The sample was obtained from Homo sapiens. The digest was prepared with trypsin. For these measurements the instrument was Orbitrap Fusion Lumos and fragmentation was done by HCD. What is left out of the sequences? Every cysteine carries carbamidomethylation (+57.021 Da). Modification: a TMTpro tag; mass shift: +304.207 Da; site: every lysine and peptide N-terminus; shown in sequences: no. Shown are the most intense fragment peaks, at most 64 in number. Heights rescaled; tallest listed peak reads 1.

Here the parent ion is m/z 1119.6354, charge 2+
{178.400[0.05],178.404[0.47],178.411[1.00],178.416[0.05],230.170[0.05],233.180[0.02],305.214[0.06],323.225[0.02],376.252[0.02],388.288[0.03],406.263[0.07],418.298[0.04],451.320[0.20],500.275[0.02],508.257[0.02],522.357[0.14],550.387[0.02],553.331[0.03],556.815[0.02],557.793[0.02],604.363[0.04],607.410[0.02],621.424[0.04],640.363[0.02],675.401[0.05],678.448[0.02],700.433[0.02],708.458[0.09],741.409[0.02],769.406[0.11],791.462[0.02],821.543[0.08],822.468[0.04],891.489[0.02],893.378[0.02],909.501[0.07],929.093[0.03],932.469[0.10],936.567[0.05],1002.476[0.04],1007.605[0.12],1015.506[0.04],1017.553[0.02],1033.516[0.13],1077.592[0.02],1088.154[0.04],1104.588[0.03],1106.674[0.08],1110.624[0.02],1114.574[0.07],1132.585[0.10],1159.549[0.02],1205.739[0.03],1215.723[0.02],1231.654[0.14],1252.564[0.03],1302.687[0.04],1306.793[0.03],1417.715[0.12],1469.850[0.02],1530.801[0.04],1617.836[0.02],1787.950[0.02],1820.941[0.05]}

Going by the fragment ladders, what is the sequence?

Precursor m/z 1119.6354, charge 2+, neutral mass 2237.256 Da.

y-ion series, C-terminus onward, starting at 19.018 (water plus a proton):
y1 451.320: +432.302 = K(+304.21)
y2 522.357: +71.037 = A
y3 621.424: +99.067 = V
y4 708.458: +87.034 = S
y5 821.543: +113.085 = L/I
y6 936.567: +115.024 = D
y7 1007.605: +71.038 = A
y8 1106.674: +99.069 = V
y9 1205.739: +99.065 = V
y10 1306.793: +101.054 = T
y11 1469.850: +163.057 = Y
MH+ - last y ion: 768.41 = an unresolved gap

b-ion ladder, read starting at the N-terminus, from a single proton (1.007):
b1 406.263: +405.256 = T with the terminal +304.21
b2 553.331: +147.068 = F
b3 640.363: +87.032 = S
b4 769.406: +129.043 = E
b5 932.469: +163.063 = Y
b6 1033.516: +101.047 = T
b7 1132.585: +99.069 = V
b8 1231.654: +99.069 = V
b9 1302.687: +71.033 = A
b10 1417.715: +115.028 = D
b11 1530.801: +113.086 = L/I
b12 1617.836: +87.035 = S
b14 1787.950: +170.114 = a gap (could be A + V, or G + L/I, in either order)
From the final b ion to the whole peptide (MH+ minus water): 432.30 = K(+304.21)

Spectrum assigned to TFSEYTVVADISVAK (calc. 2237.244 Da). The ladders do not distinguish L from I.

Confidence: confident
Fragment annotation: y1 = 451.320 | b8 = 1231.654 | y2 = 522.357 | b6 = 1033.516 | y7 = 1007.605 | b10 = 1417.715 | b4 = 769.406 | b5 = 932.469 | b7 = 1132.585 | y4 = 708.458 | y8 = 1106.674 | y5 = 821.543 | b7-H2O = 1114.574 | b1 = 406.263 | cleaved tag = 305.214 | y6 = 936.567 | b11 = 1530.801 | b9 = 1302.687 | y3 = 621.424 | b6-H2O = 1015.506 | y10 = 1306.793 | b2 = 553.331 | y9 = 1205.739 | a7 = 1104.588 | b14 = 1787.950 | p-H2O++ = 1110.624 | a4 = 741.409 | b3 = 640.363 | y11 = 1469.850 | b12 = 1617.836